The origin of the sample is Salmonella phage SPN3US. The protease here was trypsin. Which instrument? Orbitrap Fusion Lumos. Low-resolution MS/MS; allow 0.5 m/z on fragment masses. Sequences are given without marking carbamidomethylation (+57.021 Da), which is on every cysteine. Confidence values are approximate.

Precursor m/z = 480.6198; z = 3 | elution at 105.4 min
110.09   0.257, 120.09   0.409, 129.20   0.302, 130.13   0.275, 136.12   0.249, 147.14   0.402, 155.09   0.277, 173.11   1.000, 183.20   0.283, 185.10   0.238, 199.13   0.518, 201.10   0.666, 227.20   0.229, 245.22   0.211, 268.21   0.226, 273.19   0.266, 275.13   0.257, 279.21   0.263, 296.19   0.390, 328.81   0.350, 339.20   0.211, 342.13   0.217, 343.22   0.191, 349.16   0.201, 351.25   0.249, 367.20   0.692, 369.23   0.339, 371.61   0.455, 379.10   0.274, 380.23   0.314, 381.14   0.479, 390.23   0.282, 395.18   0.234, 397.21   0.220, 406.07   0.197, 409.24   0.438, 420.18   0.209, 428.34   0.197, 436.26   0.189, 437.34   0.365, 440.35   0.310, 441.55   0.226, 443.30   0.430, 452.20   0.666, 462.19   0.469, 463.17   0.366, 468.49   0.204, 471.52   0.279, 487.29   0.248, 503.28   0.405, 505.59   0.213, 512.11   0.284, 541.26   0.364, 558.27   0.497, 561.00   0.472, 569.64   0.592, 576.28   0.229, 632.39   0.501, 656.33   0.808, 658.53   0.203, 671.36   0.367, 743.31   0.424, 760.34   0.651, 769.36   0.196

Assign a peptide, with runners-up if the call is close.
EALGGLDILALVAGK
Certainty: 99%

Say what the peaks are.
147.14: y1+
173.11: a2+
201.10: b2+
275.13: y3+
296.19: b3-H2O+
328.81: b7++
428.34: b5+
468.49: b10-H2O++
487.29: y5+
541.26: b6+
558.27: y6+
656.33: b7+
671.36: y7+
769.36: b8+